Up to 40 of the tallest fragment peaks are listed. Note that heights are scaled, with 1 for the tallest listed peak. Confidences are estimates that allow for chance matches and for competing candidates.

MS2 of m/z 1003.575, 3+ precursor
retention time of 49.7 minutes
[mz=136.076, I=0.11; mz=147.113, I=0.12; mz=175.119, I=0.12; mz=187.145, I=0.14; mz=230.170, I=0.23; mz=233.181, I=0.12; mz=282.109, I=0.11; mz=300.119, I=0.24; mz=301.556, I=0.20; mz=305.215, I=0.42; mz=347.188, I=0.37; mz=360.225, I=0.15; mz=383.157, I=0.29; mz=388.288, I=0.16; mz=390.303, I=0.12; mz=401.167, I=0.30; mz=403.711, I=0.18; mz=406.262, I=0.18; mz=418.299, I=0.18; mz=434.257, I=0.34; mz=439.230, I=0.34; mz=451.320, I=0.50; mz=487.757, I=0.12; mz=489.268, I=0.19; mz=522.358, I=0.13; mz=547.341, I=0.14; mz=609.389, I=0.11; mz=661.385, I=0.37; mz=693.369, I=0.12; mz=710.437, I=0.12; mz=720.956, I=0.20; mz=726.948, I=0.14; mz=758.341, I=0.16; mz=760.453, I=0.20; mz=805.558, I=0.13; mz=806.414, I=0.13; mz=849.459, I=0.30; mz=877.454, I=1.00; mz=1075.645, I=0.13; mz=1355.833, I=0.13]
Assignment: [Acetyl]-AAPEPARAAPPPPPPPPPPLGADRVVK[TMTpro] (very likely)
Molecular formula: C133[13C]7H223N35[15N]2O36; Theoretical neutral mass: 3007.6932 Da; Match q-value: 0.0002; Species: Rattus norvegicus; Order taken from the database: A1-A8, P18-D23, R24-V26
Peaks accounted for: 305.22 is cleaved tag; 403.71 is b8++; 439.23 is b9++; 451.32 is y1; 487.76 is b10++; 726.95 is y11++; 805.56 is y4; 806.41 is b8; 849.46 is a9; 877.45 is b9; 1355.83 is y10

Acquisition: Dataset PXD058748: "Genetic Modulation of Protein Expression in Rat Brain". The sample material stems from Rattus norvegicus. The sample: material: whole brain. Cleaved with trypsin. Precursors were fragmented using HCD; instrument: Orbitrap Fusion.